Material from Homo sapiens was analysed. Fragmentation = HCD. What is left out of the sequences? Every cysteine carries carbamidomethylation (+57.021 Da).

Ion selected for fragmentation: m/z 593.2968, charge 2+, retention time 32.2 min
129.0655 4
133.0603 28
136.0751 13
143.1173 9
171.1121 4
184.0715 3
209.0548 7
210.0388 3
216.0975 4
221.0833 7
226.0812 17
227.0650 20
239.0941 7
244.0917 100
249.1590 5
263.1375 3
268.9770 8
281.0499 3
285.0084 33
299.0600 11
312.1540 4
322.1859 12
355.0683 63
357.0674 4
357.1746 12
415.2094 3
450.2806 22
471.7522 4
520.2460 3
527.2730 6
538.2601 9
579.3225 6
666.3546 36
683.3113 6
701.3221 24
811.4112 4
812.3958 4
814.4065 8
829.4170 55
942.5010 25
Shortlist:
- DQIYSEFRK, probability 99%
Modified residues: none
Calculated monoisotopic mass: 1184.5826 Da
Explained intensity: 56%
From protein: Protein PBDC1 (PBDC1, Q9BVG4)
Location: 69-77
Order taken from the database: D1-Q2, F7-K9
Fragment annotation: y3+ = 450.28, y4+ = 579.32, y5+ = 666.35, y6+ = 829.42, y6++ = 415.21, y7+ = 942.50, y7++ = 471.75, b2+ = 244.09, b3+ = 357.17, y6-H2O+ = 811.41, y6-NH3+ = 812.40, y8-NH3++ = 527.27, b2-H2O+ = 226.08, b2-NH3+ = 227.07, a2+ = 216.10, internal SEFR = 520.25, Imm-Y = 136.08